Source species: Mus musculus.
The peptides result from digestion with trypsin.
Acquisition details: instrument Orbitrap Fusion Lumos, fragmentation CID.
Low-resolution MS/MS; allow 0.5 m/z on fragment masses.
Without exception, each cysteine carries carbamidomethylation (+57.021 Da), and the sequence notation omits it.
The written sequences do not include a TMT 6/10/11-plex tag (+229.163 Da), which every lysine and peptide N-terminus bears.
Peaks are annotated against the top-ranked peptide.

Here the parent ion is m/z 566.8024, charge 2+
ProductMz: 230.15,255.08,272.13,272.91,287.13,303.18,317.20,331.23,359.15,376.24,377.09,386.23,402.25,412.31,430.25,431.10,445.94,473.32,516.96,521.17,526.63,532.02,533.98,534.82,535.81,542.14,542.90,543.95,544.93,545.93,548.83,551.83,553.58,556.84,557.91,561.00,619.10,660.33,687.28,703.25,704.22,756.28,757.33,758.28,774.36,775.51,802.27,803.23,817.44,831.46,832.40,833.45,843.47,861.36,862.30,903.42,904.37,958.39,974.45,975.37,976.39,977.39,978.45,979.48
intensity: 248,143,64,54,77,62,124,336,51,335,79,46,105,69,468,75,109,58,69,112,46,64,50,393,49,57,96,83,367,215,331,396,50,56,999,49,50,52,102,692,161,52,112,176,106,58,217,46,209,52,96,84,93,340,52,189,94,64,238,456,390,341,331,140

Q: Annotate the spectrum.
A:
m/z 272.13: y2
m/z 359.15: y3
m/z 703.25: y6
m/z 802.27: y7
m/z 331.23: b1
m/z 430.25: b2
m/z 687.28: b4
m/z 774.36: b5
m/z 861.36: b6
m/z 958.39: b7
m/z 255.08: y2-17
m/z 412.31: b2-18
m/z 756.28: b5-18
m/z 303.18: a1
m/z 402.25: a2
m/z 557.91: precursor-18^2
m/z 431.10: b2 iso1
m/z 704.22: y6 iso1
m/z 775.51: b5 iso1
m/z 803.23: y7 iso1
m/z 862.30: b6 iso1

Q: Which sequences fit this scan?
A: TVPCSSPR (almost certain, 99%)